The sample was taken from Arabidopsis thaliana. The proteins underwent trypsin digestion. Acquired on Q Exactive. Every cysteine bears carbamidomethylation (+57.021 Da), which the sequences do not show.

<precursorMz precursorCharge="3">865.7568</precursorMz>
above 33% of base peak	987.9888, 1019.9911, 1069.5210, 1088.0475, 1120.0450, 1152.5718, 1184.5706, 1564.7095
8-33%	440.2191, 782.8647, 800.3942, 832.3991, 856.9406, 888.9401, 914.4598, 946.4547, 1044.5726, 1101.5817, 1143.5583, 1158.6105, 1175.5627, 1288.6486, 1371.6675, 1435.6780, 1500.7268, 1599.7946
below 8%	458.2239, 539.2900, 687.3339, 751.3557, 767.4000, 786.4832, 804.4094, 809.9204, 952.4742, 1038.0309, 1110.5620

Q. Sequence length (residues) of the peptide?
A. Number of residues: 21.

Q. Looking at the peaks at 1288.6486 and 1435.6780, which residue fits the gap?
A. A residue mass of 147.0354, that of methionine (M) with oxidation, matches the observed gap of 147.0294.

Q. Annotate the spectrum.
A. 786.4832 -> y6, 1044.5726 -> y8, 1288.6486 -> y10, 1435.6780 -> y11, 1564.7095 -> y12, 782.8647 -> y12++, 832.3991 -> y13++, 888.9401 -> y14++, 946.4547 -> y15++, 1019.9911 -> y16++, 1069.5210 -> y17++, 1120.0450 -> y18++, 1184.5706 -> y19++, 458.2239 -> b4, 1500.7268 -> y12-CH4SO, 1599.7946 -> y13-CH4SO, 800.3942 -> y13-CH4SO++, 856.9406 -> y14-CH4SO++, 987.9888 -> y16-CH4SO++, 1088.0475 -> y18-CH4SO++, 1152.5718 -> y19-CH4SO++, 1175.5627 -> y19-H2O++, 440.2191 -> b4-H2O, 539.2900 -> b5-H2O, 687.3339 -> b6-NH3, 914.4598 -> b8-H2O, 1143.5583 -> b10-NH3

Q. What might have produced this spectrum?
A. NIETVFDLVEM(ox)EDEERQELLK (confidence 99%)

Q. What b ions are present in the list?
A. b4.

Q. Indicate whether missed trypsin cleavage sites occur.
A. 1 left uncut: after R16.

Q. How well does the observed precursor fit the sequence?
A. theoretical_mz=865.7547; error=+2.5 ppm.